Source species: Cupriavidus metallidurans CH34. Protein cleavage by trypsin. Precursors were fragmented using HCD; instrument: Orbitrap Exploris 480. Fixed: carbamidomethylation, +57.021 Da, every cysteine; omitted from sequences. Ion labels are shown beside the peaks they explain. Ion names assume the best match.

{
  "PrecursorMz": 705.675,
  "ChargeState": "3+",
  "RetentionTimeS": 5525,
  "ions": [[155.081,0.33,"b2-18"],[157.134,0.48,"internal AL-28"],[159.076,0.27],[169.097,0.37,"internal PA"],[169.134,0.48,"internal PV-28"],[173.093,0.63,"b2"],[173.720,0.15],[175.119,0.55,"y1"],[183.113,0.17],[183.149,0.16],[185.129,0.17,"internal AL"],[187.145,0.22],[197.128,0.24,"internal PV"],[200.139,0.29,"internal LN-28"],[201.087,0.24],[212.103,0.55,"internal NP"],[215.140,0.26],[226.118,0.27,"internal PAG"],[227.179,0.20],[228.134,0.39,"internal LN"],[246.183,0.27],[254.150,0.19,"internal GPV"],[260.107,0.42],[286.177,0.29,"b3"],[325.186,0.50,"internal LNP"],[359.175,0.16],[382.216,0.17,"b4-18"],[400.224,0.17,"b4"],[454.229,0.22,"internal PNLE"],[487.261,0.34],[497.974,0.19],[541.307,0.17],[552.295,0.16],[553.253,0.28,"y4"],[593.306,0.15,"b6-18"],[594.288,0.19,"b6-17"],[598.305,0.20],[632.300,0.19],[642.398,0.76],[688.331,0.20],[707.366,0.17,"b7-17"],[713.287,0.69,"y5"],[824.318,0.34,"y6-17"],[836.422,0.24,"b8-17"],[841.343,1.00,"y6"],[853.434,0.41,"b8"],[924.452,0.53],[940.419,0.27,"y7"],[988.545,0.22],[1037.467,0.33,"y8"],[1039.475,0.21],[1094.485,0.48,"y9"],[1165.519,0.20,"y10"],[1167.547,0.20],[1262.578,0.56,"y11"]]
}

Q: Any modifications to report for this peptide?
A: No, there is none to report.

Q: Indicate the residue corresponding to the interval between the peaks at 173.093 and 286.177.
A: Gap 113.084: leucine or isoleucine (L/I), residue mass 113.084.

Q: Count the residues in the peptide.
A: 19 residues long.

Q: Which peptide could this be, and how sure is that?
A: TALNPNLEPAGPVQCFACR
Estimated probability: 99%

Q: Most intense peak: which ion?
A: You are looking at y6 at m/z 841.343, which corresponds to the last 6 residues (QCFACR), charge 1+.

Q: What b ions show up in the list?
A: b2, b3, b4 and b8.